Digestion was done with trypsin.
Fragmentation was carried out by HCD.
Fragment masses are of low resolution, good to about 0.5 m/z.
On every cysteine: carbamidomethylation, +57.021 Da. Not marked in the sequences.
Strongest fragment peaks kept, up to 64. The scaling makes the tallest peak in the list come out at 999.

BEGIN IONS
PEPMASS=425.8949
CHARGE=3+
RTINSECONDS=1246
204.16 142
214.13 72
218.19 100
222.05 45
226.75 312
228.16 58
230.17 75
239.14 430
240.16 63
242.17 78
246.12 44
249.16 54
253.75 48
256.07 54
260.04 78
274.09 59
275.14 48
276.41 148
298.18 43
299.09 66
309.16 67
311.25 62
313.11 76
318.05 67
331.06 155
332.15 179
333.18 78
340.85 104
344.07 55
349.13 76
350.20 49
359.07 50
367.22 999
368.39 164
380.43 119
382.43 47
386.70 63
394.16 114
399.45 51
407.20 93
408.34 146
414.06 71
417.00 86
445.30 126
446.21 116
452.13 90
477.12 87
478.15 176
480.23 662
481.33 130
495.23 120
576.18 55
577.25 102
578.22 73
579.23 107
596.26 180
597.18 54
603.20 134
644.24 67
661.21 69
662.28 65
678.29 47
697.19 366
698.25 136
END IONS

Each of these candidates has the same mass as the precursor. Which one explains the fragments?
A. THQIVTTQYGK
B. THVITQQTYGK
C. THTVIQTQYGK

A. b and y ions matched in the spectrum: 11 for A, 7 for B and 8 for C.

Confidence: 99%
Assigned peaks: 204.16 -> y2 | 239.14 -> b2 | 340.85 -> b6²⁺ | 367.22 -> y3 | 368.39 -> y3 13C | 480.23 -> b4 | 481.33 -> b4 13C | 495.23 -> y4 | 579.23 -> b5 or y5-NH3 | 596.26 -> y5 | 597.18 -> y5 13C | 697.19 -> y6 | 698.25 -> y6 13C